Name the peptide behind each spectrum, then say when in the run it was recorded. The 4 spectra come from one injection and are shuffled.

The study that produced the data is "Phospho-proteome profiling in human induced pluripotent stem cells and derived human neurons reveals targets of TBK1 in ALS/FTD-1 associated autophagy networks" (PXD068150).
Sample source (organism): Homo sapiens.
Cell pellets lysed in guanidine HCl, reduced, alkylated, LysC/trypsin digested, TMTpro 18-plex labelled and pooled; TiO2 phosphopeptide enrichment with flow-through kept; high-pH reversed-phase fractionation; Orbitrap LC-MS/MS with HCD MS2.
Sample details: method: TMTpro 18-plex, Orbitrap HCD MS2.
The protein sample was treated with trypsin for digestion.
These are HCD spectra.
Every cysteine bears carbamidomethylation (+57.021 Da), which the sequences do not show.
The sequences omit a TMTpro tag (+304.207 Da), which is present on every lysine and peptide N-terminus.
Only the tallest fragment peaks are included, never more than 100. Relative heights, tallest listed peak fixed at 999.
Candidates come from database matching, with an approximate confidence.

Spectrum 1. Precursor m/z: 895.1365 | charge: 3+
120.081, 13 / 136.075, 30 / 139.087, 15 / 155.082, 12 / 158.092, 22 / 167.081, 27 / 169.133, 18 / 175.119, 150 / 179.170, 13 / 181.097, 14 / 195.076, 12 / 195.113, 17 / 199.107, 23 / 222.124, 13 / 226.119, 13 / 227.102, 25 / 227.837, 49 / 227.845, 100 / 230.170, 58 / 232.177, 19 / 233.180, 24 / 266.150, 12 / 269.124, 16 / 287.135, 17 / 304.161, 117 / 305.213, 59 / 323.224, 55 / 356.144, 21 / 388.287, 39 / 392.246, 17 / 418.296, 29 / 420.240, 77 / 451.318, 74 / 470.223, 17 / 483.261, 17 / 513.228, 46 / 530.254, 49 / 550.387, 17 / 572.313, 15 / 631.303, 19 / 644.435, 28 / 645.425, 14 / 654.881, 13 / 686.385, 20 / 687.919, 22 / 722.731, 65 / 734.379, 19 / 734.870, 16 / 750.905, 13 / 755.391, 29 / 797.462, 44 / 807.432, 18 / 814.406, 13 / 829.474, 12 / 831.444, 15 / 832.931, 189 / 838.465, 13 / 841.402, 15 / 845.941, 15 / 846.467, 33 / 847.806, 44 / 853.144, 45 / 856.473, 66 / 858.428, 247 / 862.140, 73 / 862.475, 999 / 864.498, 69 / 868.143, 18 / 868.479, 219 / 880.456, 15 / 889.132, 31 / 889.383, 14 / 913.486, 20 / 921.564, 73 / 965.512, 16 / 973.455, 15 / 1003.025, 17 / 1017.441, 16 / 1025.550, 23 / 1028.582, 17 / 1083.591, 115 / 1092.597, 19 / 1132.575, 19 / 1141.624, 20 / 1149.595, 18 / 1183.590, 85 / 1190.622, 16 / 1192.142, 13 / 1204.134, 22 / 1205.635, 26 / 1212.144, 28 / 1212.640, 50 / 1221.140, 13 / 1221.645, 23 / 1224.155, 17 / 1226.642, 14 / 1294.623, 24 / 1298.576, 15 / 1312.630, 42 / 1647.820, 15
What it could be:
* DKS(+79.97)PVREPIDNLTPEER (prob. 99%)
Ion assignments: 158.09 (y1-NH3), 175.12 (y1), 181.10 (TP-H2O internal), 199.11 (TP internal), 227.10 (EP internal), 287.14 (y2-NH3), 304.16 (y2), 305.21 (intact tag), 356.14 (PEE internal), 392.25 (a1), 420.24 (b1), 513.23 (y4-NH3), 530.25 (y4), 631.30 (y5), 686.39 (b6(2+)), 734.87 (y12(2+)), 750.91 (b7(2+)), 755.39 (y16(3+)), 832.93 (y14(2+)), 841.40 (y7-NH3), 858.43 (y7), 862.48 (precursor-H3PO4(3+)), 864.50 (b10-H3PO4(2+)), 889.13 (precursor-H2O(3+)), 913.49 (b10(2+)), 921.56 (b3-H3PO4), 973.46 (y8), 1028.58 (b13-H3PO4(2+)), 1083.59 (y16-H3PO4(2+)), 1132.58 (y16(2+)), 1141.62 (b15-H3PO4(2+)), 1183.59 (y10), 1190.62 (b15(2+)), 1294.62 (y11-H2O), 1312.63 (y11), 1647.82 (y14-NH3)
tR = 127.4 min

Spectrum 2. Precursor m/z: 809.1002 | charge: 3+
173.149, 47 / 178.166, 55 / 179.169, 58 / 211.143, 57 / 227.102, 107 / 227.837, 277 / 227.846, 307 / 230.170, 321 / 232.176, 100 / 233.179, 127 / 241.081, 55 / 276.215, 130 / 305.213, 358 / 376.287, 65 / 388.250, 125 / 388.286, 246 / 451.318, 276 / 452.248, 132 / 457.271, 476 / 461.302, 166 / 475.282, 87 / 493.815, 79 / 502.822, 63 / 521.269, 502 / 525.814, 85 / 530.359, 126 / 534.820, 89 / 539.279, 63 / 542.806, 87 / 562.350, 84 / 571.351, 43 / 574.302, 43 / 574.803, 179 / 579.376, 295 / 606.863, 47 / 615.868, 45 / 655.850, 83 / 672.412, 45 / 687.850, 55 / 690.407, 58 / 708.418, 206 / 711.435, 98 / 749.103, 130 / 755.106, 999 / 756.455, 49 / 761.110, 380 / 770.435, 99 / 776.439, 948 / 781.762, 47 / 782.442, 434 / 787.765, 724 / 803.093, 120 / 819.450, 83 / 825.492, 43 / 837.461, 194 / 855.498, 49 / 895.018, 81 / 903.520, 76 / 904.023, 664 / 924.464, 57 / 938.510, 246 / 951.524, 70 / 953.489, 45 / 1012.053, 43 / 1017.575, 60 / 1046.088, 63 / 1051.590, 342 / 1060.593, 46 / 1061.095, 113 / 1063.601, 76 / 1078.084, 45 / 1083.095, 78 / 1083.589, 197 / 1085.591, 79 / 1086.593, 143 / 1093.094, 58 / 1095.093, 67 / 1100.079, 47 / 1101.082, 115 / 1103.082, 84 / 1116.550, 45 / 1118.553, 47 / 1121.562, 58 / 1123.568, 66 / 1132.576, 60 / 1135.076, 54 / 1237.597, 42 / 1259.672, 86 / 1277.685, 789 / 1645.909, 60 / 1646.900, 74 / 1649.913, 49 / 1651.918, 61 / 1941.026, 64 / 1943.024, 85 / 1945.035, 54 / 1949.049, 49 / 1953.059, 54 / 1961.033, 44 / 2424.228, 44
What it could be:
* M(+15.99)S(+79.97)PKPELTEEQK (prob. 99%)
Ion assignments: 305.21 (intact tag), 451.32 (y1), 452.25 (b1), 521.27 (b2-H3PO4), 525.81 (b4-H3PO4(2+)), 562.35 (y2-NH3), 574.80 (b4(2+)), 579.38 (y2), 687.85 (b6(2+)), 690.41 (y3-H2O), 708.42 (y3), 756.46 (PKPE internal), 776.44 (precursor-H3PO4(3+)), 787.77 (precursor-CH4SO(3+)), 803.09 (precursor-H2O(3+)), 819.45 (y4-H2O), 837.46 (y4), 855.50 (y9(2+)), 895.02 (y10-H2O(2+)), 904.02 (y10(2+)), 938.51 (y5), 1051.59 (y6), 1259.67 (y8-H2O), 1277.69 (y8)
tR = 121.6 min

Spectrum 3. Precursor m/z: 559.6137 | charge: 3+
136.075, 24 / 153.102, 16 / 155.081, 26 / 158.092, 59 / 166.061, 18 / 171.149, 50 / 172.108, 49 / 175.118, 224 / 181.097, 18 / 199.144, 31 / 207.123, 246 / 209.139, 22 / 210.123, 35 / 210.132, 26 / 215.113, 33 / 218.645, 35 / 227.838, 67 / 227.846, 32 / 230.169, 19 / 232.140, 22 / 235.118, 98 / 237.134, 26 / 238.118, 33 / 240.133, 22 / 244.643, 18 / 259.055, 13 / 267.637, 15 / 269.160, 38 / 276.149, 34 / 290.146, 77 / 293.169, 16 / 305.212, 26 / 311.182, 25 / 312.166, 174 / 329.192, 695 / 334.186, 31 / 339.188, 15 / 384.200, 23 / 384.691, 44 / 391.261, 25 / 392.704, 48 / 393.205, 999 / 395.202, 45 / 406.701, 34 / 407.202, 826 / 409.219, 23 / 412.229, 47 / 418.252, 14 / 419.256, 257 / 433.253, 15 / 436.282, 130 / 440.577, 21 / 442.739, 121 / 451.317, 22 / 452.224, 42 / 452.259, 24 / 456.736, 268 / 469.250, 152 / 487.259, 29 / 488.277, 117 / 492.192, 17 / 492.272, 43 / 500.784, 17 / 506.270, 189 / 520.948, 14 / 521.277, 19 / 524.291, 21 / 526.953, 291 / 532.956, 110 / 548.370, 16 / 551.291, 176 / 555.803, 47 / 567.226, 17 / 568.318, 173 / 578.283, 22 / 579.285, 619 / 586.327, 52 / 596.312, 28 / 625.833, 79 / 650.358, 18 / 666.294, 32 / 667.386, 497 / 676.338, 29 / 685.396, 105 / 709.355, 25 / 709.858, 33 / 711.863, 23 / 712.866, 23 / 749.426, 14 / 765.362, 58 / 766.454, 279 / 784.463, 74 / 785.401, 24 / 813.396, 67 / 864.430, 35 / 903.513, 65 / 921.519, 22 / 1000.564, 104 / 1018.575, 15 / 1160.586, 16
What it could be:
* NCPHVVVGT(+79.97)PGR (prob. 99%)
Ion assignments: 155.08 (PG internal), 158.09 (y1-NH3), 171.15 (VV-CO internal), 175.12 (y1), 199.14 (VV internal), 207.12 (PH-CO internal), 209.14 (HV-CO internal), 215.11 (y2-NH3), 232.14 (y2), 235.12 (PH internal), 237.13 (HV internal), 305.21 (intact tag), 311.18 (y3-H2O), 312.17 (y3-NH3), 329.19 (y3), 334.19 (PHV internal), 391.26 (a1), 407.20 (b4(2+)), 412.23 (y4-H3PO4), 419.26 (b1), 433.25 (PHVV internal), 452.26 (y9-H3PO4(2+)), 456.74 (b5(2+)), 469.25 (y5-H3PO4), 492.19 (y4-H2O), 500.78 (y10-H3PO4(2+)), 506.27 (b6(2+)), 526.95 (precursor-H3PO4(3+)), 551.29 (a2), 555.80 (b7(2+)), 567.23 (y5), 568.32 (y6-H3PO4), 579.29 (b2), 625.83 (b9-H3PO4(2+)), 666.29 (y6), 667.39 (y7-H3PO4), 676.34 (b3), 765.36 (y7), 766.45 (y8-H3PO4), 785.40 (a4), 813.40 (b4), 864.43 (y8), 903.51 (y9-H3PO4), 1000.56 (y10-H3PO4), 1160.59 (y11-H3PO4)
tR = 99.5 min

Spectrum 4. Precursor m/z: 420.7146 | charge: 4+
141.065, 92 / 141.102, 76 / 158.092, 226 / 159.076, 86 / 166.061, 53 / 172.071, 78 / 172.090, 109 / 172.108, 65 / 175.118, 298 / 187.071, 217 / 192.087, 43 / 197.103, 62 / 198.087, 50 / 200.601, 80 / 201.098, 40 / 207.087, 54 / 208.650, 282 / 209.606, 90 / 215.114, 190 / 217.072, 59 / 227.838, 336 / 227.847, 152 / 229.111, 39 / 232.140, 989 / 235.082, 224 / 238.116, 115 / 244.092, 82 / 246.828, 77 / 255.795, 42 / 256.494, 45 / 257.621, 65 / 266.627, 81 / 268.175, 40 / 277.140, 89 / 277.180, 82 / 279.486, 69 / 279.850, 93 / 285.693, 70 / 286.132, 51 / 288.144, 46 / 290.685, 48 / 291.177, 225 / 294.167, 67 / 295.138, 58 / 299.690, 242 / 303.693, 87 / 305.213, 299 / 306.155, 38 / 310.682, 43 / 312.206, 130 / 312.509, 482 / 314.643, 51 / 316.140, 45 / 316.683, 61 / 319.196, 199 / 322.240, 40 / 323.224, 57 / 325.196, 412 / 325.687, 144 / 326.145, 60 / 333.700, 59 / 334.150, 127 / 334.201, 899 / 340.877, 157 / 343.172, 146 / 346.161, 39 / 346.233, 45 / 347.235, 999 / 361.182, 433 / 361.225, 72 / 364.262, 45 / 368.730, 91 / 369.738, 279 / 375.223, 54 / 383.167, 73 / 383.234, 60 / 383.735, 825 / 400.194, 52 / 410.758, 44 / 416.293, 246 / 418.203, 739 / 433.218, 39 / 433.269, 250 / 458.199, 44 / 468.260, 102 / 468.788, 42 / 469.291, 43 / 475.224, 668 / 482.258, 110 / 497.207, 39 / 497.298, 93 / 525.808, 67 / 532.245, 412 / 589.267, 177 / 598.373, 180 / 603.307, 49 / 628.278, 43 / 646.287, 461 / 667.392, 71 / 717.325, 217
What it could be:
* RHS(+79.97)VVAGGGGGEGR (prob. 99%)
Ion assignments: 158.09 (y1-NH3), 159.08 (GE-CO internal), 172.07 (GGG internal), 172.09 (y3-H2O(2+)), 175.12 (y1), 187.07 (GE internal), 200.60 (y4-H2O(2+)), 209.61 (y4(2+)), 215.11 (y2-NH3), 229.11 (y5-H2O(2+)), 232.14 (y2), 238.12 (y5(2+)), 244.09 (GGE internal), 255.80 (b3(3+)), 257.62 (y6-H2O(2+)), 266.63 (y6(2+)), 286.13 (y7-H2O(2+)), 290.69 (b2-H2O(2+)), 291.18 (b2-NH3(2+)), 295.14 (y7(2+)), 299.69 (b2(2+)), 305.21 (intact tag), 314.64 (y8-H2O(2+)), 334.20 (b3-H3PO4(2+)), 343.17 (y3-H2O), 361.18 (y3), 383.74 (b4-H3PO4(2+)), 400.19 (y4-H2O), 418.20 (y4), 433.27 (b5-H3PO4(2+)), 458.20 (y5-NH3), 468.79 (b6-H3PO4(2+)), 469.29 (b6-H3PO4(2+) iso1), 475.22 (y5), 482.26 (b5(2+)), 497.30 (b7-H3PO4(2+)), 525.81 (b8-H3PO4(2+)), 532.25 (y6), 589.27 (y7), 598.37 (b2), 603.31 (b9(2+)), 628.28 (y8-H2O), 646.29 (y8), 667.39 (b3-H3PO4), 717.33 (y9)
tR = 51.2 min